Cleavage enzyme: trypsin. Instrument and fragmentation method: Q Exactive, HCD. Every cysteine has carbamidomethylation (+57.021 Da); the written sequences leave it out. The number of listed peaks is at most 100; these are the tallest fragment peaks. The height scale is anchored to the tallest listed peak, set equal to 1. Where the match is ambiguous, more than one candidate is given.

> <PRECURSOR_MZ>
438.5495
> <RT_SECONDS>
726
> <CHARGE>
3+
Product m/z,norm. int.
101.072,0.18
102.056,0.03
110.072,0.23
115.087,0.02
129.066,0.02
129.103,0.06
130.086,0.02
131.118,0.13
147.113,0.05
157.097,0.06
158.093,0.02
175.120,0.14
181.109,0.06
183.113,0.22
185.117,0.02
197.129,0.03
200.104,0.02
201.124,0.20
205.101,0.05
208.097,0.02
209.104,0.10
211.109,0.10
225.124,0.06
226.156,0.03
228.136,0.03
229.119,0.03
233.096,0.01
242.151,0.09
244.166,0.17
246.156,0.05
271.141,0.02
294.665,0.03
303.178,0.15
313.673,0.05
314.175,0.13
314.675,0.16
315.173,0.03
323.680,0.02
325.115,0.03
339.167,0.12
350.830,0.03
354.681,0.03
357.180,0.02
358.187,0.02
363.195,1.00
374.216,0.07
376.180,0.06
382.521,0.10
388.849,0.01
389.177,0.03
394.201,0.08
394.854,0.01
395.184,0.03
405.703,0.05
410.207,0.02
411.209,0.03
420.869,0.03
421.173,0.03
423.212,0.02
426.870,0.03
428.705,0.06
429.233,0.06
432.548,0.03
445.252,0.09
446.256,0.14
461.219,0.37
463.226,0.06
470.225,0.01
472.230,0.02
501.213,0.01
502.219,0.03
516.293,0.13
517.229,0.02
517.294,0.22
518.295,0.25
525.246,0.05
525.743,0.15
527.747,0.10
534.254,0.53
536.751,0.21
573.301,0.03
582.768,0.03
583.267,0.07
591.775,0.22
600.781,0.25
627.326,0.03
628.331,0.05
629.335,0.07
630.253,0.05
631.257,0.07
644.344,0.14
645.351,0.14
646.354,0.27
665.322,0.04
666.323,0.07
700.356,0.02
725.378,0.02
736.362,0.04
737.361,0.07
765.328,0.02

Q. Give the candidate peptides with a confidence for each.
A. IQEW(diox)HREQR (probable)

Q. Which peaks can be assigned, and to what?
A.
  101.072 imm Q
  102.056 imm E
  110.072 imm H
  158.093 y1-NH3
  175.120 y1
  225.124 b2-NH3
  242.151 b2
  294.665 y4(2+)
  303.178 y2
  354.681 y5-NH3(2+)
  363.195 y5(2+)
  423.212 internal HRE
  432.548 precursor-H2O(3+)
  463.226 y6-H2O(2+)
  472.230 y6(2+)
  527.747 y7-H2O(2+)
  536.751 y7(2+)
  591.775 y8-H2O(2+)
  600.781 y8(2+)
  725.378 y5

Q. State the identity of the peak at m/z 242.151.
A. m/z 242.151 = b2; the first 2 residues (IQ), charge 1+.